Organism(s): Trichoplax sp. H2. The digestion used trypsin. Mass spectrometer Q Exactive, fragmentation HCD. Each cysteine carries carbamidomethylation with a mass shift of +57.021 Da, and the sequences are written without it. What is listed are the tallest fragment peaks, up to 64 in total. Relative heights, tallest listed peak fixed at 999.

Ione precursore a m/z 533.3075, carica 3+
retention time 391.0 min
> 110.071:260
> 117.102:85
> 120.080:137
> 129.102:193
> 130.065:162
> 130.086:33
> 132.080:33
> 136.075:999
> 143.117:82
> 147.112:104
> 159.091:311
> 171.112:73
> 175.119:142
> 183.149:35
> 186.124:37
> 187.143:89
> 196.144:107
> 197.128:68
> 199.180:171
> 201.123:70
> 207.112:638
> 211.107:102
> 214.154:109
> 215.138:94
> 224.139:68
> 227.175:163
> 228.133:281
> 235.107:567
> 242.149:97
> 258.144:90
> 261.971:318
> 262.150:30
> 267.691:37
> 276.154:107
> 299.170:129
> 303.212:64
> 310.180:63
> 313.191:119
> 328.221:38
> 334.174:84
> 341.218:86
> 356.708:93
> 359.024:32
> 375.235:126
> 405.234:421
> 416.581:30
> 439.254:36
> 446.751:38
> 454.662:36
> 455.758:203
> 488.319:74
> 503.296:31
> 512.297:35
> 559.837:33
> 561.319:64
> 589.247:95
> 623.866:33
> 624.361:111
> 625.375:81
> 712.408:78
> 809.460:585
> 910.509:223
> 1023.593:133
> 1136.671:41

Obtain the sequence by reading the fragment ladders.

Charge 3+ and m/z 533.3075 put the neutral mass of the precursor at 1596.901 Da.

y series, reading in from the C-terminus, initial value water plus a proton (19.018):
y1 175.119: +156.101 = R
y2 262.150: +87.031 = S
y3 375.235: +113.085 = L/I
y4 488.319: +113.084 = L/I
y5 625.375: +137.056 = H
y6 712.408: +87.033 = S
y7 809.460: +97.052 = P
y8 910.509: +101.049 = T
y9 1023.593: +113.084 = L/I
y10 1136.671: +113.078 = L/I
Remaining mass between the last y ion and MH+: 461.24 = a stretch of undetermined residues

Here is the b series, read from the N-terminus and starting from a proton (1.007):
b2 235.107: +234.100 = maybe A + Y, or F + S, or H + P; order not shown
b3 334.174: +99.067 = V

The complement of y 1136.671 lies 128.07 from b 334.174: Q

These singly charged ions give only part of the sequence: <234.100>VQLLTPSHLLSR. Any L could be I.

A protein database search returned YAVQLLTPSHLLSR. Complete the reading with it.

YA accounts for the 234.100 gap (calc. 234.100).
Its calculated mass is 1596.899 Da, and the precursor gives 1596.901.

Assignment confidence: 0.99
Fragment ions: 110.071 = immonium H | 136.075 = immonium Y | 143.117 = internal AV-CO | 171.112 = internal AV | 175.119 = y1 | 187.143 = internal LT-CO | 197.128 = internal LT-H2O | 199.180 = internal LL-CO | 201.123 = internal LS | 207.112 = a2 | 214.154 = internal QL-CO | 215.138 = internal LT | 227.175 = internal LL | 228.133 = internal VQ | 235.107 = b2 | 242.149 = internal QL | 262.150 = y2 | 299.170 = internal AVQ | 313.191 = y5(2+) | 328.221 = internal LLT | 334.174 = b3 | 341.218 = internal VQL | 356.708 = y6(2+) | 375.235 = y3 | 405.234 = y7(2+) | 446.751 = y8-H2O(2+) | 455.758 = y8(2+) | 488.319 = y4 | 503.296 = y9-H2O(2+) | 512.297 = y9(2+) | 559.837 = y10-H2O(2+) | 623.866 = y11-H2O(2+) | 624.361 = y11-NH3(2+) | 625.375 = y5 | 712.408 = y6 | 809.460 = y7 | 910.509 = y8 | 1023.593 = y9 | 1136.671 = y10